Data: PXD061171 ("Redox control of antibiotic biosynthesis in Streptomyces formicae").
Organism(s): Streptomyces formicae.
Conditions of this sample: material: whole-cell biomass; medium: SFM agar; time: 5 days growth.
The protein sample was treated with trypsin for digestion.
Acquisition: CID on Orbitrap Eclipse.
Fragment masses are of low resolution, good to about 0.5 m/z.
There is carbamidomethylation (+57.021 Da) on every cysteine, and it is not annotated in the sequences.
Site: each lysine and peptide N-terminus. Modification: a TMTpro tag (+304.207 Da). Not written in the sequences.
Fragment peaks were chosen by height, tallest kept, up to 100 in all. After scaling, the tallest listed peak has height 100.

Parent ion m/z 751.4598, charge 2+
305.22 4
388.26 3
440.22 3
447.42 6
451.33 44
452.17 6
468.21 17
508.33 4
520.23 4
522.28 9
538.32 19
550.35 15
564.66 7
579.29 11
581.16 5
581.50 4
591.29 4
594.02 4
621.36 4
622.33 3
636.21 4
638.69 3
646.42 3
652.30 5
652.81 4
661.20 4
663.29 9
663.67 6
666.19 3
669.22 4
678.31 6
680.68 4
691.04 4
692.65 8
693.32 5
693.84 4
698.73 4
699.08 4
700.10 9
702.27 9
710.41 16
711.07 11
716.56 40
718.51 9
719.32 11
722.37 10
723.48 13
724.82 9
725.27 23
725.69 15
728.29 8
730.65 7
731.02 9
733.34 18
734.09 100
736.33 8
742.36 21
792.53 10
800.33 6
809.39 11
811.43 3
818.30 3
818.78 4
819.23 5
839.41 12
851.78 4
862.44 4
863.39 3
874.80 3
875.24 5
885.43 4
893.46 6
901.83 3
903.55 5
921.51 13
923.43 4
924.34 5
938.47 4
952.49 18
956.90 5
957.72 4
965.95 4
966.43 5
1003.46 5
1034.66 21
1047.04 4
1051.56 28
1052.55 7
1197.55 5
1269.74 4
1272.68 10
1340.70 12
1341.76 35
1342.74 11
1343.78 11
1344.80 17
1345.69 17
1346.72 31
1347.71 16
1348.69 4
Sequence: YIEELVK (confidence 0.99)
Modified residues: only the fixed ones
Precursor mass error: +0.1 ppm
Share of listed intensity explained: 24%
Backbone bonds with an ion: 6 of 6
Observed mass: 1500.905 Da
Stretches of unproven order: none
Fragment annotation: {"a1": 440.22, "y1": 451.33, "y1 isotope": 452.17, "b1": 468.21, "y2": 550.35, "y3-17": 646.42, "b3": 710.41, "parent-18^2": 742.36, "y4": 792.53, "a4": 811.43, "b4": 839.41, "y5-18": 903.55, "y5": 921.51, "b5": 952.49, "y6": 1034.66, "b6": 1051.56, "b6 isotope": 1052.55}